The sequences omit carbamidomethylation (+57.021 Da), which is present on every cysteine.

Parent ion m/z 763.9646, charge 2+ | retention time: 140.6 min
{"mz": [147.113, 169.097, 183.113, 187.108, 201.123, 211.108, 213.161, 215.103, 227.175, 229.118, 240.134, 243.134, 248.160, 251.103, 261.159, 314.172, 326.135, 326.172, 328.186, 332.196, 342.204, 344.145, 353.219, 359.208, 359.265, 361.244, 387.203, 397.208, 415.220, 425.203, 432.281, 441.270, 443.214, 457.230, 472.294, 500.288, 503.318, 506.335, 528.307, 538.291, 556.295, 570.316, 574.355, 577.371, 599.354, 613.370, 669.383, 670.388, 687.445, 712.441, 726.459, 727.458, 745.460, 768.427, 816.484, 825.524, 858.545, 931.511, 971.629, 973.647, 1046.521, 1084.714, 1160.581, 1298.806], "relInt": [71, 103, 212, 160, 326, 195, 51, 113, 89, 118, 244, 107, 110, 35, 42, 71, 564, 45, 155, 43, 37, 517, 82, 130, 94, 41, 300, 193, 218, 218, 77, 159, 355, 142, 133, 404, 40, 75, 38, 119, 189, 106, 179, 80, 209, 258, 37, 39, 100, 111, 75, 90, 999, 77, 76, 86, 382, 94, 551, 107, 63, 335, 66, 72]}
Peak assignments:
y1 +K 147.113
y3 +LV 359.265
y4 +F 506.335
y5 +A 577.371
y7 +PA 745.460
y8 +L 858.545
y9 +L 971.629
y10 +I 1084.714
y12 +DV 1298.806
b2 +EV 229.118
b3 +D 344.145
b4 +V 443.214
b5 +I 556.295
b6 +L 669.383
b2-H2O 211.108
b3-H2O 326.135
b4-H2O 425.203
b5-H2O 538.291
a2 201.123
a4 415.220
a5 528.307
internal-PA 169.097
internal-VD-CO 187.108
internal-VI 213.161
internal-VD 215.103
internal-IL 227.175
internal-PAA 240.134
internal-FL 261.159
internal-VDV 314.172
internal-DVI 328.186
internal-AFL 332.196
internal-LPAA 353.219
internal-PAAF 387.203
internal-DVIL 441.270
internal-PAAFL 500.288
internal-PAAFLV 599.354
Best hit: EVDVILLPAAFLVK (0.99)
PTMs: none | Chemical formula: C74H123N15O19 | Calculated mass: 1525.9120 Da | Share of listed intensity explained: 73% | Order not shown by the fragments: E1-V2, P8-A9, L12-V13

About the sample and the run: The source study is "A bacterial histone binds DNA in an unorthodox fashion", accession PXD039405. Sample conditions: organism: Bdellovibrio bacteriovorus; material: cells; extract: whole cell extract; method: Q Exactive, HCD, 120 min gradient. The protease here was trypsin. The spectra were recorded with HCD fragmentation.